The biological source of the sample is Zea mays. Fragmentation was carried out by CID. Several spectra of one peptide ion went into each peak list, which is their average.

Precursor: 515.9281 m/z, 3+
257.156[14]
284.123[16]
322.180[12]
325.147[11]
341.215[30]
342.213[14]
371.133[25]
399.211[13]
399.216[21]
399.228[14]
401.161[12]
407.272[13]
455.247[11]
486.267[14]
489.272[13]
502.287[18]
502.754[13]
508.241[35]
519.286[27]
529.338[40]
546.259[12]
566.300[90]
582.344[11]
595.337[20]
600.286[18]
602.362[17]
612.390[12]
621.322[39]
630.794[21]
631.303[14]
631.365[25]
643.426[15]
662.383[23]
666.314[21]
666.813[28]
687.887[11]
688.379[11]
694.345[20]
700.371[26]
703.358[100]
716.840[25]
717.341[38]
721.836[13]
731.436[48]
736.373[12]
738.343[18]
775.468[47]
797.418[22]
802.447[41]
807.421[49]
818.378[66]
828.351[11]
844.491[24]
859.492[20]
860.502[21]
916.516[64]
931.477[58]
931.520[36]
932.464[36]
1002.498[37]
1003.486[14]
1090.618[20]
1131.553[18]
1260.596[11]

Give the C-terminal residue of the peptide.
Arginine, R.

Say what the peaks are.
322.180 is y2+; 401.161 is internal AEEA; 566.300 is y4+; 630.794 is y10++; 631.303 is y10++ isotope; 666.314 is y11++; 666.813 is y11++ isotope; 703.358 is y5+; 716.840 is y12++; 717.341 is y12++ isotope; 818.378 is y6+; 931.477 is y7+; 932.464 is y7+ isotope; 1002.498 is y8+; 1003.486 is y8+ isotope; 1131.553 is y9+; 1260.596 is y10+

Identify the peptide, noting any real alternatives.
{"LTAEEALDHPFFR": "99%"}

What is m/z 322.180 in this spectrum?
m/z 322.180 corresponds to y2+, i.e. the last 2 residues (FR), charge 1+.